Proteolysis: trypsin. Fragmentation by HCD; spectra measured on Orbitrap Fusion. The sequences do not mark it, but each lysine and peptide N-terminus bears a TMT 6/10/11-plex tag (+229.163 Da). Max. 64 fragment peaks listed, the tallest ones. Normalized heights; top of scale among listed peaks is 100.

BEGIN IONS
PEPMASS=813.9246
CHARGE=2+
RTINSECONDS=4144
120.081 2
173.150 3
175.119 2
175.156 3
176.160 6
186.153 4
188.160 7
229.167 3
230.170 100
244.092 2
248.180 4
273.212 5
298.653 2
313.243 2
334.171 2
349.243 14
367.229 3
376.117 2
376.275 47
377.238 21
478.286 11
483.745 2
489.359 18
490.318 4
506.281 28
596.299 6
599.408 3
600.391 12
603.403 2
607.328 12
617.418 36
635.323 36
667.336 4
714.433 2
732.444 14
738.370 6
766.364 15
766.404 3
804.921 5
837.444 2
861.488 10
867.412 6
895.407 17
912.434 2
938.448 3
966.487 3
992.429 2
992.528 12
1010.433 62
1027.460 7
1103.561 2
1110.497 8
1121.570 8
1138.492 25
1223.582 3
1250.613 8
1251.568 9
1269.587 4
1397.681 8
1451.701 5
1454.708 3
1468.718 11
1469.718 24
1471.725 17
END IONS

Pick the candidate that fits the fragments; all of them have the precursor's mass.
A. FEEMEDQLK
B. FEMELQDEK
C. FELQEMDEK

A, namely FEEMEDQLK.

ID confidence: almost certain
Assignments: 120.081 = immonium F, 230.170 = tag ion, 244.092 = int(DQ), 349.243 = a1, 376.117 = int(MED), 376.275 = y1, 377.238 = b1, 478.286 = a2, 489.359 = y2, 506.281 = b2, 599.408 = y3-H2O, 600.391 = y3-NH3, 607.328 = a3, 617.418 = y3, 635.323 = b3, 714.433 = y4-H2O, 732.444 = y4, 738.370 = a4, 766.364 = b4, 804.921 = precursor-H2O++, 861.488 = y5, 867.412 = a5, 895.407 = b5, 992.429 = b6-H2O, 992.528 = y6, 1010.433 = b6, 1103.561 = y7-H2O, 1110.497 = a7, 1121.570 = y7, 1138.492 = b7, 1223.582 = a8, 1250.613 = y8, 1251.568 = b8